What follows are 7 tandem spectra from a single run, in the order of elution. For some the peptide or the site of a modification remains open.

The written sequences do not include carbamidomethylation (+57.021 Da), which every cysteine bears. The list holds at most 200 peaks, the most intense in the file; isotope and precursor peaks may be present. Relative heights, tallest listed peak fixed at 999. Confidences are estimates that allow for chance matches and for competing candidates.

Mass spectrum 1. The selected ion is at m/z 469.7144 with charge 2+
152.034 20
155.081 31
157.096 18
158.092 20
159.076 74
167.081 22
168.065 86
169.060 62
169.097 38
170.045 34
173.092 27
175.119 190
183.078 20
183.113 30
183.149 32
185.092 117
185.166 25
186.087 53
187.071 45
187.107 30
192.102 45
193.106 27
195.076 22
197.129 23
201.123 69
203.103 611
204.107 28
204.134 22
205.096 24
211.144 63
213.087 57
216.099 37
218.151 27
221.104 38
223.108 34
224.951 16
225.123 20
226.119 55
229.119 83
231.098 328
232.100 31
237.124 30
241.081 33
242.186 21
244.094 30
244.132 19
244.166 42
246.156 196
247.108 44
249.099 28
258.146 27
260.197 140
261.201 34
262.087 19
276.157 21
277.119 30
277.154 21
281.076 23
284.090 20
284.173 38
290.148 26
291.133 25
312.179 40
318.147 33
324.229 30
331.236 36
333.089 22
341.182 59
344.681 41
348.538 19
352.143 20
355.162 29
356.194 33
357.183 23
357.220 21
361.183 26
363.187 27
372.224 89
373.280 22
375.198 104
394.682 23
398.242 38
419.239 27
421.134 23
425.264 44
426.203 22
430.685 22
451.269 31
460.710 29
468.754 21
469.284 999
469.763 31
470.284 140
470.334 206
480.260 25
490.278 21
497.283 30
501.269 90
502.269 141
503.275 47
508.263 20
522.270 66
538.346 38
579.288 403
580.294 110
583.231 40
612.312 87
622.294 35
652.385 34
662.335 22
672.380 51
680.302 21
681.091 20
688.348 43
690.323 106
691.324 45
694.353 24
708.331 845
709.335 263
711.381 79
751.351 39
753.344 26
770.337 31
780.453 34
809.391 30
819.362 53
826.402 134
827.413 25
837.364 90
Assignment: unassigned
Neutral mass: 937.414 Da

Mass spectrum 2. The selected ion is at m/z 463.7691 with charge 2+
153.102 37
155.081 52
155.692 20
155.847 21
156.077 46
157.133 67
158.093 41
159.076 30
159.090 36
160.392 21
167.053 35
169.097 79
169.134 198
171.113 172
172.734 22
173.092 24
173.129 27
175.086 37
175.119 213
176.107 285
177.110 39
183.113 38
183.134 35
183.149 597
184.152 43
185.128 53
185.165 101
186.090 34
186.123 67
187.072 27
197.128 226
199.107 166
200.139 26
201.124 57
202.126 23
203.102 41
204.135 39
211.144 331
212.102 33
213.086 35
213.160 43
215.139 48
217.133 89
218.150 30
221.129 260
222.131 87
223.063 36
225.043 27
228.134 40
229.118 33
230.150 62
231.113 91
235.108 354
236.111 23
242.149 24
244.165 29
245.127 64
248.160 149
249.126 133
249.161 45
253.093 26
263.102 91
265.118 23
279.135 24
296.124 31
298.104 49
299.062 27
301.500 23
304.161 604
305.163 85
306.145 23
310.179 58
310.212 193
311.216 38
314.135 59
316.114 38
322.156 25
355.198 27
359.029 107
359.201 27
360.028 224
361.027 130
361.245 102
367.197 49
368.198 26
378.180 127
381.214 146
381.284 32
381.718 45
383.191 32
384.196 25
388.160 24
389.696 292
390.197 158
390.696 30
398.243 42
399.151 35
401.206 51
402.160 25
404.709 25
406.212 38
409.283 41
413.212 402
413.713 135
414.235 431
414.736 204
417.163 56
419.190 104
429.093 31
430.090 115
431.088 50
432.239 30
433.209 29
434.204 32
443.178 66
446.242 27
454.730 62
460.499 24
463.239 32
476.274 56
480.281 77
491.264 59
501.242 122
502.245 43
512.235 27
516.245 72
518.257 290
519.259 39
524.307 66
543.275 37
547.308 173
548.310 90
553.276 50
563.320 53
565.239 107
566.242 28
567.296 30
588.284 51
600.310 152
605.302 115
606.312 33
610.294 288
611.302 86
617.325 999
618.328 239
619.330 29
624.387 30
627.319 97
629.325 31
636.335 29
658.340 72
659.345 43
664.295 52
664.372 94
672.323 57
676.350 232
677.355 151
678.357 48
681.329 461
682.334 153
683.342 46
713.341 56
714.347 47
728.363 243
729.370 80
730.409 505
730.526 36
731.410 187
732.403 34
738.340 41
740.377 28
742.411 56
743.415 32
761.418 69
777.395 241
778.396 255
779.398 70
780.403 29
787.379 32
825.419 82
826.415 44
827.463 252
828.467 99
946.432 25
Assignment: unassigned
Neutral mass: 925.524 Da
Part of the spectrum fits: FTEADLTK (2+, m/z 462.74): 248.16 [y2]; 249.13 [b2]; 361.25 [y3]; 476.27 [y4]; 547.31 [y5]; 676.35 [y6]; 777.40 [y7]

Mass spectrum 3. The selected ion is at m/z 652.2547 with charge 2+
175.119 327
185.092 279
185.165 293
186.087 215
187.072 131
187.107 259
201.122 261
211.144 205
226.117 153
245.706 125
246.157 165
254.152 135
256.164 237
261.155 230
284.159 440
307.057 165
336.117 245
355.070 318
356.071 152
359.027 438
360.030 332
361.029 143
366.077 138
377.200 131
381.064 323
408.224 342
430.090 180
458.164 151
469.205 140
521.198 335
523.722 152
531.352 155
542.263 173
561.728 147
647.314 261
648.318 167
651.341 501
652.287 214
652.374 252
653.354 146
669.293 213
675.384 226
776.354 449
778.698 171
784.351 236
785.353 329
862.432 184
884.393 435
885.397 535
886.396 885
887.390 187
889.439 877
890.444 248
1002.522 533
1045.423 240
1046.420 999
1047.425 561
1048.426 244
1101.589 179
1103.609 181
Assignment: unidentified
Neutral mass: 1302.495 Da

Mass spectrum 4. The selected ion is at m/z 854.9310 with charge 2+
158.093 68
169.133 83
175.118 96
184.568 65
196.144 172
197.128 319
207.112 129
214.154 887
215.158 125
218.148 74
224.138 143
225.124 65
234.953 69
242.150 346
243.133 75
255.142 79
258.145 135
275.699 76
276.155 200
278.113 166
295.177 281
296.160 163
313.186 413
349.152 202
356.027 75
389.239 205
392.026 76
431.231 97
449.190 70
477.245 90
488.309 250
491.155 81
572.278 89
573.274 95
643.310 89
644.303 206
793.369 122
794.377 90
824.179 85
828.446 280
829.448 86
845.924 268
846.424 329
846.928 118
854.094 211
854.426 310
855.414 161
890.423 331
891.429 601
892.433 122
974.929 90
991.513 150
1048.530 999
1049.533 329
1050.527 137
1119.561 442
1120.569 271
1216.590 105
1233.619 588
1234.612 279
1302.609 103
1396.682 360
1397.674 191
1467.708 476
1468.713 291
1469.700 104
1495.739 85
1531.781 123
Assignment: not identified
Neutral mass: 1707.847 Da

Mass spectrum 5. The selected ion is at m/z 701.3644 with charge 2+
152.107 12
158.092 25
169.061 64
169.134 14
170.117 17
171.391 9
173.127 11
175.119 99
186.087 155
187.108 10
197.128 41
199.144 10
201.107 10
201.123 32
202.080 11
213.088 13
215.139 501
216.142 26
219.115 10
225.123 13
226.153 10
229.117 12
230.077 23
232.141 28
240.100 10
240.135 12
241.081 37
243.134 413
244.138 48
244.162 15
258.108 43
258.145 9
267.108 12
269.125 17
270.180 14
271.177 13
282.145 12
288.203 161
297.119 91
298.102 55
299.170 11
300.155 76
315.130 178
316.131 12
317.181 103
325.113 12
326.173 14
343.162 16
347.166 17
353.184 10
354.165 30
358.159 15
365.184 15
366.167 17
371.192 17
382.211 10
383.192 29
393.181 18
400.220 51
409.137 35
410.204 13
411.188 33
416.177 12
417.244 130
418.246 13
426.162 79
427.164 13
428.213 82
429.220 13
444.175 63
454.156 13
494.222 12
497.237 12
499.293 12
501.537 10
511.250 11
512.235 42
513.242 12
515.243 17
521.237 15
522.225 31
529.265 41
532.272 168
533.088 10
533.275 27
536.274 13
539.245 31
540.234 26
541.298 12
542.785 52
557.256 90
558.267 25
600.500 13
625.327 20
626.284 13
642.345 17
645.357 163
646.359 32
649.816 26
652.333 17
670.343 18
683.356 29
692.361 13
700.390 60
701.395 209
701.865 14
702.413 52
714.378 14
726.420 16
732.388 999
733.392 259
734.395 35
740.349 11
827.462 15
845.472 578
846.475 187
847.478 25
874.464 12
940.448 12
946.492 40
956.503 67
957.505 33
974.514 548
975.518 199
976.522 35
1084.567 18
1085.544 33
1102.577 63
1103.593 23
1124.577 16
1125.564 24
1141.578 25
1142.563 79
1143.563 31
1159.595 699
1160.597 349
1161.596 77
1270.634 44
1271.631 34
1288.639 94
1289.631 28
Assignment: unidentified
Neutral mass: 1400.714 Da

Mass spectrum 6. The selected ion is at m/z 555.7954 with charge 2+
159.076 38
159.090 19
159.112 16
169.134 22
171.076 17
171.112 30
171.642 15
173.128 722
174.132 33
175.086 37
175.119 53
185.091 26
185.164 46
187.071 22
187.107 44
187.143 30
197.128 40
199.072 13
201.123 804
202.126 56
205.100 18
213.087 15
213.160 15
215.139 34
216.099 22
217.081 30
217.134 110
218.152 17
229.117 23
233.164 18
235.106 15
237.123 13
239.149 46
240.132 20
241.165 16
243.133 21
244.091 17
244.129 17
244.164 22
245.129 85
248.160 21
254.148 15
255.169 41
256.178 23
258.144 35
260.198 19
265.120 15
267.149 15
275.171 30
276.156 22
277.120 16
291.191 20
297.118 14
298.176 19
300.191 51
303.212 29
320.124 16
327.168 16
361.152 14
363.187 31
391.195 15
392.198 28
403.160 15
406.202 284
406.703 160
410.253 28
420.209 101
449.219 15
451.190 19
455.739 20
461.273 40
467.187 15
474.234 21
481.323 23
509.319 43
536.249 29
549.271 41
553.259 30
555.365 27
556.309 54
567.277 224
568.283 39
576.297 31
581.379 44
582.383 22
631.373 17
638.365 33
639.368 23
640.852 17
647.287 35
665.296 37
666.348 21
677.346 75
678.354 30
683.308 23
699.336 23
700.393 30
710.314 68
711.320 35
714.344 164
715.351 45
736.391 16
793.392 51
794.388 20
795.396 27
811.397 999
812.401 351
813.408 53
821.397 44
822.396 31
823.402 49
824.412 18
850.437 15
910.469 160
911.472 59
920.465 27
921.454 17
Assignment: no reliable match
Neutral mass: 1109.576 Da

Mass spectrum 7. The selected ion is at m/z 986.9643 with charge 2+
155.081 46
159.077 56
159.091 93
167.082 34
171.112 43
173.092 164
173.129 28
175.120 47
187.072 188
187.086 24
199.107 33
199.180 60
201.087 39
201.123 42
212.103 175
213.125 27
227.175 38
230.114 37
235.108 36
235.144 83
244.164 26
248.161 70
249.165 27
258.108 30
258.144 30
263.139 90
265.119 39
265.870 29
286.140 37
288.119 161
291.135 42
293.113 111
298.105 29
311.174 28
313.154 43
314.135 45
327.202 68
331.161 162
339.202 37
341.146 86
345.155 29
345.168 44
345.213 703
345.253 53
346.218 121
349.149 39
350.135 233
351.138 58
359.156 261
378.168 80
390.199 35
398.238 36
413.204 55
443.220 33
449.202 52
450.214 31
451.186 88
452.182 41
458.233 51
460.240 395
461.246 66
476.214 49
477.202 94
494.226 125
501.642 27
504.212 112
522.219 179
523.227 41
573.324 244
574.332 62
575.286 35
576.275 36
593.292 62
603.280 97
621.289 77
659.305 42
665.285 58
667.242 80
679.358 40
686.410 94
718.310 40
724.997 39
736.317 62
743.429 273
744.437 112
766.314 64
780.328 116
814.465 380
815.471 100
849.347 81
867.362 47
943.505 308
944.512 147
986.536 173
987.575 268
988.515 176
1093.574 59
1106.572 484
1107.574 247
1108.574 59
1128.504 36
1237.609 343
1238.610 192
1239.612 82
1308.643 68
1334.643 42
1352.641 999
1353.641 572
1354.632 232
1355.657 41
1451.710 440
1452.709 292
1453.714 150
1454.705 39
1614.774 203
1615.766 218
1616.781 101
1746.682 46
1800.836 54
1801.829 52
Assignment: unidentified
Neutral mass: 1971.914 Da

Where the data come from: Sample: Aquifex aeolicus. The sample: strain: VF5; material: cells; medium: SME mineral medium with thiosulfate under H2/CO2; time: late exponential phase; extract: total protein extract (5% SDS), S-Trap digestion. The proteins had been digested by trypsin. Mass spectrometer Q Exactive, fragmentation HCD.